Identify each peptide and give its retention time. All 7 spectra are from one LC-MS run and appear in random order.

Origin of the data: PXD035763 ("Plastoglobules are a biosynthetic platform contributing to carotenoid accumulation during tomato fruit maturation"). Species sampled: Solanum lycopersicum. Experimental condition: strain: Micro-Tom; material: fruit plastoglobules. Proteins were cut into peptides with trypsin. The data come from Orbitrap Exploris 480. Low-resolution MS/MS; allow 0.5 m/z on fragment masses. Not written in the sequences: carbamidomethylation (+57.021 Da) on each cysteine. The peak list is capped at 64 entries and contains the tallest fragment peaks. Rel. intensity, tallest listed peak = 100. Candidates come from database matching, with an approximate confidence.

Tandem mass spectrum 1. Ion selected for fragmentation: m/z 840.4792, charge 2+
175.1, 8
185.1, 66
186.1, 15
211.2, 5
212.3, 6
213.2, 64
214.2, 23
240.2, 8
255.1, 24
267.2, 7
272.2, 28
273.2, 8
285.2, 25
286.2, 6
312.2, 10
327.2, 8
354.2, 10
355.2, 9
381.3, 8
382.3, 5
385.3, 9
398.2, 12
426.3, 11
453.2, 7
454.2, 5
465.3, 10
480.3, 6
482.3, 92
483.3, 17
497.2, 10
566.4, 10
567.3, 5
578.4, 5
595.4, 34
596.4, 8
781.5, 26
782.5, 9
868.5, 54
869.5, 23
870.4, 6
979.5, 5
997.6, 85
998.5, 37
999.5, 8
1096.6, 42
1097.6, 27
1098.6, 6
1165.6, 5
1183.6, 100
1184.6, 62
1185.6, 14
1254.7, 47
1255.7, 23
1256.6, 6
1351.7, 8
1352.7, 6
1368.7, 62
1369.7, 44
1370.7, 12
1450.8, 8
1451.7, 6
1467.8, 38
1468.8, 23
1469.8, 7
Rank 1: VIVNASVESWLPLPR
Assignment confidence: near certain
Labelled peaks: 175.1: y1, 185.1: a2, 213.2: b2, 255.1: y2-NH3, 272.2: y2, 312.2: b3, 385.3: y3, 398.2: a4, 426.3: b4, 465.3: y4-NH3, 480.3: b5-NH3, 482.3: y4, 483.3: y4 13C, 497.2: b5, 566.4: b6-H2O, 578.4: y5-NH3, 595.4: y5, 596.4: y5 13C, 781.5: y6, 782.5: y6 13C, 868.5: y7, 869.5: y7 13C, 979.5: y8-H2O, 997.6: y8, 998.5: y8 13C, 1096.6: y9, 1097.6: y9 13C, 1165.6: y10-H2O, 1183.6: y10, 1184.6: y10 13C, 1254.7: y11, 1255.7: y11 13C, 1351.7: y12-NH3, 1352.7: y12-NH3 13C, 1368.7: y12, 1369.7: y12 13C, 1450.8: y13-NH3, 1451.7: y13-NH3 13C, 1467.8: y13, 1468.8: y13 13C
Recorded at 122.8 min

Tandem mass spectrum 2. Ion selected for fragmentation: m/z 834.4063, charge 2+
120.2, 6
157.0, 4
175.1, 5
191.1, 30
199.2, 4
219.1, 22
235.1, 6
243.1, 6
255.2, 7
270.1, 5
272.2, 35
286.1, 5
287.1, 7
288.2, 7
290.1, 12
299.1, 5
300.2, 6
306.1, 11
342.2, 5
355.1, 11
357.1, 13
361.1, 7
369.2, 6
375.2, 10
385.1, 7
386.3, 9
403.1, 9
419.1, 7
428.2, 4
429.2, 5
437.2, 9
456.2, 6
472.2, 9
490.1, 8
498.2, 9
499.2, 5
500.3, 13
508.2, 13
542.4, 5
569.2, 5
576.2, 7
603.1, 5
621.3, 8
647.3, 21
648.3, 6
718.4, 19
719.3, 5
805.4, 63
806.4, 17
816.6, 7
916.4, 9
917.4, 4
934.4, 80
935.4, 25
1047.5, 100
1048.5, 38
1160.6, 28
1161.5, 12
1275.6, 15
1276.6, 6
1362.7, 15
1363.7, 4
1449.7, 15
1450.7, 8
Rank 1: AFSSDILESAFNNPR
Assignment confidence: near certain
Labelled peaks: 120.2: Imm-F, 157.0: y1-H2O, 175.1: y1, 191.1: a2, 219.1: b2, 255.2: y2-NH3, 272.2: y2, 306.1: b3, 369.2: y3-NH3, 375.2: b4-H2O, 386.3: y3, 403.1: y7^2, 490.1: b5-H2O, 500.3: y4, 508.2: b5, 621.3: b6, 647.3: y5, 648.3: y5 13C, 718.4: y6, 719.3: y6 13C, 805.4: y7, 806.4: y7 13C, 916.4: y8-H2O, 934.4: y8, 935.4: y8 13C, 1047.5: y9, 1048.5: y9 13C, 1160.6: y10, 1161.5: y10 13C, 1275.6: y11, 1276.6: y11 13C, 1362.7: y12, 1363.7: y12 13C, 1449.7: y13, 1450.7: y13 13C
Recorded at 105.4 min

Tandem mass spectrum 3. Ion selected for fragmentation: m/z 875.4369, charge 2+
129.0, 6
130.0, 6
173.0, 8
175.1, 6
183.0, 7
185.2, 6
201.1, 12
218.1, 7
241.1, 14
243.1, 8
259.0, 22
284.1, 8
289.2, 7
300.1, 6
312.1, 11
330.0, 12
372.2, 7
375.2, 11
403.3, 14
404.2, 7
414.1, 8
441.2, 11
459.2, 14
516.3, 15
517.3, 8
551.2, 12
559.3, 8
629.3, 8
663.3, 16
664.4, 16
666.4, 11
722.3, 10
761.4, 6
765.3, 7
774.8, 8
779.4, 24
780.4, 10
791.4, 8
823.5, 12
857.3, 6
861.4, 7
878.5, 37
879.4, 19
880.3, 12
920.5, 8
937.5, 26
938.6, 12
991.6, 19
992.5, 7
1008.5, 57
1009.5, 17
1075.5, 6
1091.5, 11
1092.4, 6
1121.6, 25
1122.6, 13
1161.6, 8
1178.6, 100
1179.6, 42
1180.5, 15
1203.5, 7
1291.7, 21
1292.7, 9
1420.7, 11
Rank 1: EAEEIGLANTYALAER
Assignment confidence: near certain
Labelled peaks: 173.0: a2, 175.1: y1, 183.0: b2-H2O, 201.1: b2, 312.1: b3-H2O, 330.0: b3, 375.2: y3, 441.2: b4-H2O, 459.2: b4, 559.3: y5, 629.3: b6, 722.3: y6, 823.5: y7, 920.5: y8-NH3, 937.5: y8, 938.6: y8 13C, 991.6: y9-NH3, 992.5: y9-NH3 13C, 1008.5: y9, 1009.5: y9 13C, 1121.6: y10, 1122.6: y10 13C, 1161.6: y11-NH3, 1178.6: y11, 1179.6: y11 13C, 1291.7: y12, 1292.7: y12 13C, 1420.7: y13
Recorded at 91.6 min

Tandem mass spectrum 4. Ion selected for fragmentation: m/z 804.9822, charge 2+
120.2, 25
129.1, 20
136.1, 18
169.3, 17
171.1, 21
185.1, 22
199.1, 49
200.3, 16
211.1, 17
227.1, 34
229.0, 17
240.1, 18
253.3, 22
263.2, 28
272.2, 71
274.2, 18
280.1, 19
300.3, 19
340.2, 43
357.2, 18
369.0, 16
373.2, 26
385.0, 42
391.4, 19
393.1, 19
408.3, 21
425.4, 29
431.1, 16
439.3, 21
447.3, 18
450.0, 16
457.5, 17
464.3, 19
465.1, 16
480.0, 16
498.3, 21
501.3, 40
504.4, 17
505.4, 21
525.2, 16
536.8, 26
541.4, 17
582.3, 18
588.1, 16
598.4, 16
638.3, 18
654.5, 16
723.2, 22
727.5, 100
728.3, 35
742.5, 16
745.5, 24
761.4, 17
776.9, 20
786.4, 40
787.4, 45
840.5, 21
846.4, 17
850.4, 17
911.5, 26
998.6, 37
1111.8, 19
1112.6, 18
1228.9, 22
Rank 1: GVDIILSAIPELLQK
Assignment confidence: near certain
Labelled peaks: 129.1: a2 or y1-H2O, 272.2: b3, 357.2: a4, 385.0: b4, 498.3: b5, 501.3: y4, 727.5: y6, 840.5: y7, 911.5: y8, 998.6: y9
Recorded at 125.4 min

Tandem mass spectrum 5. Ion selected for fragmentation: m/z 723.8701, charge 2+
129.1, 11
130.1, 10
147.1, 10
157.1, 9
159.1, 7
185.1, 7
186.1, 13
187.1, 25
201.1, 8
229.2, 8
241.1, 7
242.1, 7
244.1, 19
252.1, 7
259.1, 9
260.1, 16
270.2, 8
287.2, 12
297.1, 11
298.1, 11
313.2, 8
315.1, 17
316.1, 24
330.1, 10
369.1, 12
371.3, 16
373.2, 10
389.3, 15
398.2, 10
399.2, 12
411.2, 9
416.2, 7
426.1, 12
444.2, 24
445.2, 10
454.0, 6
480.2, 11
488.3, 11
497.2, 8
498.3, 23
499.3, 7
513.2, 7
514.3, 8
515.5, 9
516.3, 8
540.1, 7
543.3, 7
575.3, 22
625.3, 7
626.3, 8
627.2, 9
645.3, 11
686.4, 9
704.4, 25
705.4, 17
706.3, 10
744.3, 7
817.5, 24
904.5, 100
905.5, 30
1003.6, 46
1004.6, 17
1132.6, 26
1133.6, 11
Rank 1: AGGEEVSIESVEIK
Assignment confidence: near certain
Labelled peaks: 129.1: b2 or y1-H2O, 147.1: y1, 186.1: b3, 242.1: y2-H2O, 260.1: y2, 287.2: a4, 297.1: b4-H2O, 315.1: b4, 371.3: y3-H2O, 389.3: y3, 416.2: a5, 426.1: b5-H2O, 444.2: b5, 488.3: y4, 543.3: b6, 575.3: y5, 686.4: y6-H2O, 704.4: y6, 817.5: y7, 904.5: y8, 905.5: y8 13C, 1003.6: y9, 1004.6: y9 13C, 1132.6: y10, 1133.6: y10 13C
Recorded at 79.8 min

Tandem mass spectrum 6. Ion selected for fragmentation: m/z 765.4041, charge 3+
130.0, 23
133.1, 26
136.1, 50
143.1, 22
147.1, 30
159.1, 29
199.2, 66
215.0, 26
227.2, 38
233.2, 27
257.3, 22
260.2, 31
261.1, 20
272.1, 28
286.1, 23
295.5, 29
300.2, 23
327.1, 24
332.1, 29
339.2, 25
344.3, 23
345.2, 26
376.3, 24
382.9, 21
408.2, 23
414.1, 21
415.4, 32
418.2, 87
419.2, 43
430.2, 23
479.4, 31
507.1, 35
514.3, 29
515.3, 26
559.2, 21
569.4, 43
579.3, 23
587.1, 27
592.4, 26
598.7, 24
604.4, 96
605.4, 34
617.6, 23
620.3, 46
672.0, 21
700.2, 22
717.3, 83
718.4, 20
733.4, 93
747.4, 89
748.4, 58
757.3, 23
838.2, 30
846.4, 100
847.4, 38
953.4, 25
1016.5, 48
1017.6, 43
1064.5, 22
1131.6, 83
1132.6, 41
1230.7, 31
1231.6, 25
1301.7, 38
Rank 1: LLIDDYPYAVDGLEIWSAIK
Assignment confidence: near certain
Labelled peaks: 130.0: y1-NH3, 136.1: Imm-Y, 147.1: y1, 159.1: Imm-W, 199.2: a2, 227.2: b2, 260.2: y2, 418.2: y4, 604.4: y5, 605.4: y5 13C, 717.3: y6, 718.4: y6 13C, 733.4: b6, 846.4: y7, 847.4: y7 13C, 1016.5: y9, 1064.5: b9, 1131.6: y10, 1132.6: y10 13C, 1230.7: y11, 1231.6: y11 13C, 1301.7: y12
Recorded at 125.4 min

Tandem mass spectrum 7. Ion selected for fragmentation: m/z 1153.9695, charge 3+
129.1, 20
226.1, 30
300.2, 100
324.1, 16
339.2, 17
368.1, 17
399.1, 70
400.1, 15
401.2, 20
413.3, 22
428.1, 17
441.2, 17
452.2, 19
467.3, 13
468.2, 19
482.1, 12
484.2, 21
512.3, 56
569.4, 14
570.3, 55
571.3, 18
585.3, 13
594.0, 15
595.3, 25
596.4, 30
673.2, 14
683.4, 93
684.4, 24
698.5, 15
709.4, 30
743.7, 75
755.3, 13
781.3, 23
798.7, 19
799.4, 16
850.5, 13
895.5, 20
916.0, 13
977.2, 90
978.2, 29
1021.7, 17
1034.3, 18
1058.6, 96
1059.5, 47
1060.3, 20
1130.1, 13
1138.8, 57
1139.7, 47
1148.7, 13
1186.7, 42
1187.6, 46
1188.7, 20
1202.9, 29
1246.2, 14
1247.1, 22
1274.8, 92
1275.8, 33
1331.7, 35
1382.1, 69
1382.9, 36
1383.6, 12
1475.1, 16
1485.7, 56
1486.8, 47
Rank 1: ADIVLWTIGSKPLLPQLEPSDKPYDIPLNAR
Assignment confidence: near certain
Labelled peaks: 300.2: b3, 399.1: b4, 400.1: b4 13C, 512.3: b5, 570.3: y5, 571.3: y5 13C, 594.0: y10^2, 683.4: y6, 684.4: y6 13C, 781.3: b7-H2O or y7-NH3, 850.5: y23^3, 977.2: y17^2, 1058.6: y9, 1059.5: y9 13C, 1138.8: y20^2, 1186.7: y10, 1202.9: y21^2, 1246.2: y22^2, 1274.8: y23^2, 1331.7: b24^2 or y24^2, 1382.1: y25^2, 1475.1: y26^2, 1485.7: y13, 1486.8: y13 13C
Recorded at 122.5 min